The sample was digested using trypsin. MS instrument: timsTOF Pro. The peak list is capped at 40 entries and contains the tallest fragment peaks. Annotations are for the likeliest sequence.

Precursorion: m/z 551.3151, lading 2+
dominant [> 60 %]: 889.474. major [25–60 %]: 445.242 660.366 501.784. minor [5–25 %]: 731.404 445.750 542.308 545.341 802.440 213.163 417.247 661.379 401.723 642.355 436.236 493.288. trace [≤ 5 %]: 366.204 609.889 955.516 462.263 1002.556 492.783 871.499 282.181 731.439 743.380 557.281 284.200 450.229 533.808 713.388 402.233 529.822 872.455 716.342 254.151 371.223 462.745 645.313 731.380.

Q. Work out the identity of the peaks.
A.
- 417.247: y4+
- 545.341: y5+
- 660.366: y6+
- 731.404: y7+
- 366.204: y7++
- 802.440: y8+
- 401.723: y8++
- 889.474: y9+
- 445.242: y9++
- 1002.556: y10+
- 501.784: y10++
- 213.163: b2+
- 371.223: b4+
- 955.516: b10+
- 642.355: y6-H2O+
- 713.388: y7-H2O+
- 872.455: y9-NH3+
- 436.236: y9-H2O++
- 492.783: y10-H2O++
- 282.181: b3-H2O+
- 542.308: precursor-H2O++

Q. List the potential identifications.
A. VLSAADKGNVK [0.99]

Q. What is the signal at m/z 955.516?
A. The peak at m/z 955.516 belongs to b10+, i.e. the first 10 residues (VLSAADKGNV), charge 1+.

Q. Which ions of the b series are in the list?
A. b2, b4 and b10.